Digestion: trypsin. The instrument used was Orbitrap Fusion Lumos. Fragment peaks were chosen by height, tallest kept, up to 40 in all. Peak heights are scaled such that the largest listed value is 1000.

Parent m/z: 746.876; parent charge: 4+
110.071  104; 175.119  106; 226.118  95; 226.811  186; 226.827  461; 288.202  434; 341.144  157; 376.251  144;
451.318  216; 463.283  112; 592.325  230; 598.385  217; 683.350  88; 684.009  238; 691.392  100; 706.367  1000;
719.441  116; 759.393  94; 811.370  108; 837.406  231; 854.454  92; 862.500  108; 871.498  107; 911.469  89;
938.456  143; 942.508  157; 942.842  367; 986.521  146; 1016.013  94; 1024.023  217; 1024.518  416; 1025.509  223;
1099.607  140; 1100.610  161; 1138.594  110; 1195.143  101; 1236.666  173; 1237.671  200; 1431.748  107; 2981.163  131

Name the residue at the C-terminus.
Arginine (R).

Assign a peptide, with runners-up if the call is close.
#1 [TMTpro]-ASENMTPQDYIGHHLN[Deamidated]NLQLDLR | 95%

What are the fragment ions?
706.367 is b4; 288.202 is y2; 1024.518 is y17 2+ isotope; 837.406 is b5; 592.325 is b3; 1024.023 is y17 2+; 1237.671 is y10 isotope; 1236.666 is y10; 1100.610 is y9 isotope; 341.144 is int(PQD); 986.521 is y8; 376.251 is b1; 938.456 is b6; 1099.607 is y9; 463.283 is b2; 871.498 is y7; 175.119 is y1; 110.071 is Imm-H; 226.118 is int(PQ); 911.469 is y15 2+

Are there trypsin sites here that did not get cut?
None.

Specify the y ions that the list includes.
y1, y2, y7, y8, y9, y10, y15 and y17.

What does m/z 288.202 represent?
That's y2 at m/z 288.202, in other words the last 2 residues (LR), charge 1+.

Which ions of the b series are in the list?
b1, b2, b3, b4, b5 and b6.